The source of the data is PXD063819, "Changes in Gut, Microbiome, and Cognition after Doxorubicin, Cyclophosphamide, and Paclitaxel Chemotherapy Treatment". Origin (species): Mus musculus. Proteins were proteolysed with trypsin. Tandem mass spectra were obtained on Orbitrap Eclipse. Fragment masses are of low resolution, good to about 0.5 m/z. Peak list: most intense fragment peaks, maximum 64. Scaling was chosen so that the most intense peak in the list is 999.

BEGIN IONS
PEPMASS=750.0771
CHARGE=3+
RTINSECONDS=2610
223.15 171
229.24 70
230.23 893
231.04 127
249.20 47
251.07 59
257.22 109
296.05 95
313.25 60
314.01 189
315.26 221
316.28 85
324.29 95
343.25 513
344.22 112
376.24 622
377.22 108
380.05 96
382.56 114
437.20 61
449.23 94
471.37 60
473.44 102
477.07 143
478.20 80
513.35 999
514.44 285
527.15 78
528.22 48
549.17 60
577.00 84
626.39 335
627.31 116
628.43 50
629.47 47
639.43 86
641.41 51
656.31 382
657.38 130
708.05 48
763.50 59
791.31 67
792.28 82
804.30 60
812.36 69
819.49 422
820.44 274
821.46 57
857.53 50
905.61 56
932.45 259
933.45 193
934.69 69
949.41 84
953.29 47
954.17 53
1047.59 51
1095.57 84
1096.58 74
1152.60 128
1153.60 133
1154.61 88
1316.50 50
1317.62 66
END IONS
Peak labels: 376.24 is y1+ +K[+229.1629], 513.35 is y2+ +H, 257.22 is y2++, 626.39 is y3+ +I, 763.50 is y4+ +H, 949.41 is y6+ +GE, 1153.60 is y8+ +GF, 343.25 is b1+ +[+229.1629]-L, 656.31 is b4+ +PSE, 819.49 is b5+ +Y, 1095.57 is b7+ +IY, 1152.60 is b8+ +G, 577.00 is b8++, 812.36 is b12++, 641.41 is b9-H2O++, 315.26 is a1+, 932.45 is b6+ or y6-NH3+, 377.22 is y1+ isotope, 514.44 is y2+ isotope, 627.31 is y3+ isotope, 657.38 is b4+ isotope, 820.44 is b5+ isotope, 1154.61 is y8+ isotope
First choice: [+229.1629]-LPSEYIYGFGEHIHK[+229.1629], 99%
Modifications: a TMT 6/10/11-plex tag on the N-terminus and a TMT 6/10/11-plex tag on K15; Formula: C101[13C]8H160N22[15N]2O27; Calculated monoisotopic mass: 2247.2094 Da; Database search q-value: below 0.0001; Protein match: Sucrase-isomaltase, intestinal (Sis, F8VQM5); Location: 223-237; Organism: Mus musculus; Precursor neutral mass: 2247.209 Da; Order not fixed by the main ion series: P2-E4, I6-Y7, G10-E11